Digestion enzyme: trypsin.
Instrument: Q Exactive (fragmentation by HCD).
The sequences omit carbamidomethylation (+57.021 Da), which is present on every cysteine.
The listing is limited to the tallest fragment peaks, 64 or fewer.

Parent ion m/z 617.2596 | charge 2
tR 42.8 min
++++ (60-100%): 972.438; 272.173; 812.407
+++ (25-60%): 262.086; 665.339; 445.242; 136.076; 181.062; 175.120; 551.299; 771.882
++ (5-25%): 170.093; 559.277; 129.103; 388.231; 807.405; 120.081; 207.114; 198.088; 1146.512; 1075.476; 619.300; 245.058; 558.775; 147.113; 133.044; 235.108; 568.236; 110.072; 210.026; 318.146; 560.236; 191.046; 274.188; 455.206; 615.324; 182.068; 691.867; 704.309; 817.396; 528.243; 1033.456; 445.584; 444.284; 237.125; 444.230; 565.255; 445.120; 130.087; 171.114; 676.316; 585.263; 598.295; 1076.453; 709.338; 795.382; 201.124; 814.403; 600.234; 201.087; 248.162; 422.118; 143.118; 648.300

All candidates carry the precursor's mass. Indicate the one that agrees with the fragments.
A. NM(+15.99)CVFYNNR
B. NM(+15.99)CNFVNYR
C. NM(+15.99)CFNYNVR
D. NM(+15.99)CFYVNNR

Candidate C: NM(+15.99)CFNYNVR. Matches (b and y ions) = 6 for A, 7 for B, 10 for C and 7 for D.

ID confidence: very strong
Annotation: y1+ 175.120 | y2+ 274.188 | y3+ 388.231 | y4+ 551.299 | y5+ 665.339 | y6+ 812.407 | y7+ 972.438 | y8++ 560.236 | b2+ 262.086 | b3+ 422.118 | y6-NH3+ 795.382 | y8-CH4SO++ 528.243 | b2-CH4SO+ 198.088 | b2-NH3+ 245.058 | precursor-CH4SO++ 585.263 | immonium F 120.081 | immonium C(cam) 133.044 | immonium Y 136.076